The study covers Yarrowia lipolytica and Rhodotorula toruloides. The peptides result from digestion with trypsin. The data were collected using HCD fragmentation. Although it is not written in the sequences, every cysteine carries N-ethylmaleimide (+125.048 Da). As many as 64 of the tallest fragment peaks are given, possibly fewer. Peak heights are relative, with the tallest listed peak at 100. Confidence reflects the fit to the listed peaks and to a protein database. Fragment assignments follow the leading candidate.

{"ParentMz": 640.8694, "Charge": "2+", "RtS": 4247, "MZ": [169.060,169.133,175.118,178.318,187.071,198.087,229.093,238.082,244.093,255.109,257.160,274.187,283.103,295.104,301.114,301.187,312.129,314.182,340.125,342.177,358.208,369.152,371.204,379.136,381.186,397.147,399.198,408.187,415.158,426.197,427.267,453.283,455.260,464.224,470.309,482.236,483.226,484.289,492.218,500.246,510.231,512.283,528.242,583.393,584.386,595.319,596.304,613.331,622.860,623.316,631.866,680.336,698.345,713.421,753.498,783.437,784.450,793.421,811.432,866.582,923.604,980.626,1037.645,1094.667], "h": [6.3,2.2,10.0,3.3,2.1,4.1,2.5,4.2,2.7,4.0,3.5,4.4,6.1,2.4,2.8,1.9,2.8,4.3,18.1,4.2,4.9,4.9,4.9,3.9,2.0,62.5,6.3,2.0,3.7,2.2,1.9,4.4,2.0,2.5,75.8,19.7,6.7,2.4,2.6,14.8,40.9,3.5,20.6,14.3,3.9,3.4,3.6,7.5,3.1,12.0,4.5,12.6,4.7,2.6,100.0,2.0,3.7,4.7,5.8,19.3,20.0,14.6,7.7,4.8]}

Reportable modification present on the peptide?
No reportable modification.

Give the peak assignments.
y1+ +R at 175.12 | y2+ +V at 274.19 | y4+ +PV at 470.31 | y5+ +L at 583.39 | y7+ +IG at 753.50 | y8+ +L at 866.58 | y9+ +G at 923.60 | y10+ +G at 980.63 | y11+ +G at 1037.65 | y12+ +G at 1094.67 | b2+ +EG at 187.07 | b3+ +G at 244.09 | b4+ +G at 301.11 | b6+ +GG at 415.16 | b7+ +L at 528.24 | b9+ +IG at 698.35 | b10+ +L at 811.43 | y2-NH3+ at 257.16 | y4-NH3+ at 453.28 | b2-H2O+ at 169.06 | b4-H2O+ at 283.10 | b5-H2O+ at 340.13 | b6-H2O+ at 397.15 | b7-H2O+ at 510.23 | b8-H2O+ at 623.32 | b9-H2O+ at 680.34 | b10-H2O+ at 793.42 | a7+ at 500.25 | a10+ at 783.44 | p-H2O++ at 631.87 | internal GGGG at 229.09

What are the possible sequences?
EGGGGGLIGLPVVR
Assignment confidence: 0.99

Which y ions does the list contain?
y1, y2, y4, y5, y7, y8, y9, y10, y11 and y12.

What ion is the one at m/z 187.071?
m/z 187.071: b2+, the first 2 residues (EG), charge 1+.